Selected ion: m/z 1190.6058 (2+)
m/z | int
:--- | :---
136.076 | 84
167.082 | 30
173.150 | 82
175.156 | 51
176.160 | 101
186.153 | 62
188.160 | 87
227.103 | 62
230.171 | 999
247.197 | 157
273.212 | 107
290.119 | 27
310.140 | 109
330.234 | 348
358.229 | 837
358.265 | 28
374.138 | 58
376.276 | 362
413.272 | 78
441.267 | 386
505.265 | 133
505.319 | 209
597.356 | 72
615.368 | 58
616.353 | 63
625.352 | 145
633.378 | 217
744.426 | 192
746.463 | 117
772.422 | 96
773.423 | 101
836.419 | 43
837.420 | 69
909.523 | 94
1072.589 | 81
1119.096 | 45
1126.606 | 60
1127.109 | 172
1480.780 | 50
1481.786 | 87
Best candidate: [TMT6plex]-QM[Oxidation]PSFPEM[Oxidation]VYYIQEK[TMT6plex]
Estimated probability: 0.99
Also possible: none in contention
PTMs: a TMT 6/10/11-plex tag on the N-terminus, oxidation on M2, oxidation on M8 and a TMT 6/10/11-plex tag on K15
Chemical formula: C103[13C]8H168N20[15N]2O31S2
Calculated monoisotopic mass: 2379.1896 Da
Error: +3.1 ppm
Intensity explained: 73%
Cleavages seen: 9 of 14
From protein: Proteasome adapter and scaffold protein ECM29 (Ecpas, Q6PDI5)
Position in protein: 548-562
Stretches of unproven order: P3-F5, P6-V9
Peak assignments: 376.276 = y1, 505.319 = y2, 633.378 = y3, 746.463 = y4, 909.523 = y5, 1072.589 = y6, 358.229 = b1, 505.265 = b2, 836.419 = b5, 358.265 = y1-H2O, 615.368 = y3-H2O, 616.353 = y3-NH3, 837.420 = y11-H2O++, 441.267 = b2-CH4SO, 625.352 = b4-CH4SO, 772.422 = b5-CH4SO, 330.234 = a1, 227.103 = PE internal, 374.138 = PEM[Oxidation] internal, 136.076 = Y immonium, 230.171 = whole tag

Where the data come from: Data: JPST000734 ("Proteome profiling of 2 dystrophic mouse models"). Species sampled: Mus musculus. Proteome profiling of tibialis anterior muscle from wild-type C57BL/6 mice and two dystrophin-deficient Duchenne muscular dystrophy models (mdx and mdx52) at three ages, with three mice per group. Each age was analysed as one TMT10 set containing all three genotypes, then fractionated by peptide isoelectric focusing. The sample: strain: C57BL/6 background; material: tibialis anterior muscle; health: mixed: healthy and Duchenne muscular dystrophy models; time: 16 weeks of age; multiplexed genotypes: wild type, mdx, mdx52 (3 mice each); fraction: IEF fraction 55. The proteins were cleaved with trypsin. For these measurements the instrument was Q Exactive and fragmentation was done by HCD.